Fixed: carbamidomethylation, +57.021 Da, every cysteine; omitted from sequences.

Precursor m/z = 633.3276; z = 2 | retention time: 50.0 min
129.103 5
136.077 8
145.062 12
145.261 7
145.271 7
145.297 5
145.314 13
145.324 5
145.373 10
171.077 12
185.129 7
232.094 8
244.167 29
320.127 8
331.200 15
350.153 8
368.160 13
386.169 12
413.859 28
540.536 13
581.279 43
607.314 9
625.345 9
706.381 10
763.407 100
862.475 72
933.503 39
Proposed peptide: SGSTAVGVM(+31.99)ISPK 85%; another sequence or form 15%
Explained intensity: 63%
Backbone bonds with an ion: 9 of 12
Protein: Protein phosphatase 1B (PPM1B, O75688)
Location: 130-142
Taxon: Homo sapiens
Stretches of unproven order: S1-G2, M9-I10, P12-K13
Peak annotations:
* 244.167 = y(2)
* 331.200 = y(3)
* 607.314 = y(5)
* 706.381 = y(6)
* 763.407 = y(7)
* 862.475 = y(8)
* 933.503 = y(9)
* 145.062 = b(2)
* 232.094 = b(3)
* 129.103 = y(1)-H2O
* 386.169 = b(5)-H2O
* 320.127 = GVM(+31.99) internal

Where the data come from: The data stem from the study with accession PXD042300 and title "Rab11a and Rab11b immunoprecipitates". Sample from Homo sapiens. Experimental condition: strain: HEK293T; material: cell lysate immunoprecipitate; genotype: transient overexpression of 3xFLAG-RAB11A; treatment: pull-down bait: FLAG-RAB11A; extract: anti-FLAG M2 immunoprecipitate, SDS-PAGE in-gel trypsin digest. Proteins were subjected to digestion with trypsin. Instrument: Q Exactive HF (fragmentation by HCD).